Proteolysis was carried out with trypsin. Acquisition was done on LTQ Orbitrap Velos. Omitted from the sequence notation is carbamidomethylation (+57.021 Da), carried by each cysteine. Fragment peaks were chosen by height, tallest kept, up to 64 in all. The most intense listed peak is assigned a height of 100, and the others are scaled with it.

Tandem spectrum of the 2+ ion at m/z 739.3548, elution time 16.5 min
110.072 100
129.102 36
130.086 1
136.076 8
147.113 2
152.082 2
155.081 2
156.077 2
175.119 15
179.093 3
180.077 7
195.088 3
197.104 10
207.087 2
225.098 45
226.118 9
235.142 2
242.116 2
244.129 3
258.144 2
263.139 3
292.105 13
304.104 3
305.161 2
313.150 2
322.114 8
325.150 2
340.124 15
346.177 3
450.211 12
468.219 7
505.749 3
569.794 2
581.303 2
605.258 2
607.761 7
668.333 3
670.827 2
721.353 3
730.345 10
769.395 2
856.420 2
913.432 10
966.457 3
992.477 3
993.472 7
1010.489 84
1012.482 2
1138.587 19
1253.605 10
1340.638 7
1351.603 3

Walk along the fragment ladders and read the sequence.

The 2+ precursor ion, m/z 739.3548, has neutral mass 1476.695 Da.

y-ion ladder, read starting at the C-terminus, from H2O plus a proton (19.018):
y1 175.119: +156.101 = R
y? 581.303: +406.184 = an unresolved gap
y? 668.333: +87.030 = S
y? 769.395: +101.062 = T
y? 856.420: +87.025 = S
y? 913.432: +57.012 = G
y? 1010.489: +97.057 = P
y? 1138.587: +128.098 = K
y? 1253.605: +115.018 = D
y? 1340.638: +87.033 = S
Taking the last y ion from MH+ leaves 137.06 = H

For the b series, read from the N-terminus and start from a proton (1.007):
b2 225.098: +224.091 = perhaps H + S (order unknown)
b3 340.124: +115.026 = D
b4 468.219: +128.095 = K

Partial sequence: HSDKPGSTS[gap 406.184]R.

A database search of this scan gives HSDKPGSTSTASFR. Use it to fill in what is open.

TASF accounts for the 406.184 gap (calc. 406.185).
Total: 1476.696 Da calculated, 1476.695 Da from the precursor.

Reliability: almost certain
Fragment matches:
mz,ion
110.072,imm(H)
1010.489,y10+
225.098,b2+
1138.587,y11+
340.124,b3+
175.119,y1+
450.211,b4-H2O+
730.345,p-H2O++
197.104,a2+
913.432,y9+
1253.605,y12+
322.114,b3-H2O+
1340.638,y13+
468.219,b4+
993.472,y10-NH3+
992.477,y10-H2O+
244.129,internal DK
505.749,y10++
668.333,y6+
856.420,y8+
769.395,y7+
569.794,y11++
155.081,internal PG
670.827,y13++
605.258,b6-NH3+
581.303,y5+
305.161,y2-NH3+
207.087,b2-H2O+